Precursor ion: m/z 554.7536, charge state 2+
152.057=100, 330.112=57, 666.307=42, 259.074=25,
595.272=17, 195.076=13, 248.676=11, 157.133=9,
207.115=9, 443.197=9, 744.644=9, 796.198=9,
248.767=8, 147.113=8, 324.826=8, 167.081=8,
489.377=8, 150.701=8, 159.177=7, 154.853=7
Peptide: (-17.03)-QM(+15.99)AIAGDFEK, probability 0.99
Theoretical neutral mass: 1107.4907 Da
Mass error: +1.8 ppm
Cleavages seen: 5 of 9
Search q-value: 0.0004
Organism: Caenorhabditis elegans
Order not shown by the fragments: Q1-M2, G6-E9
Peak assignments:
m/z 147.113: y1
m/z 195.076: b2-CH4SO
m/z 259.074: b2
m/z 330.112: b3
m/z 443.197: b4
m/z 595.272: y5
m/z 666.307: y6

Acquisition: This one is from Caenorhabditis elegans. Recorded for this sample: material: whole worm lysate, RNA bait pulldown; time: gravid adult; medium: NGM plates with E. coli HB101. Digestion of the proteins employed trypsin. Spectrometer: Q Exactive. Charge deconvolution was applied to those fragments whose charge was readable.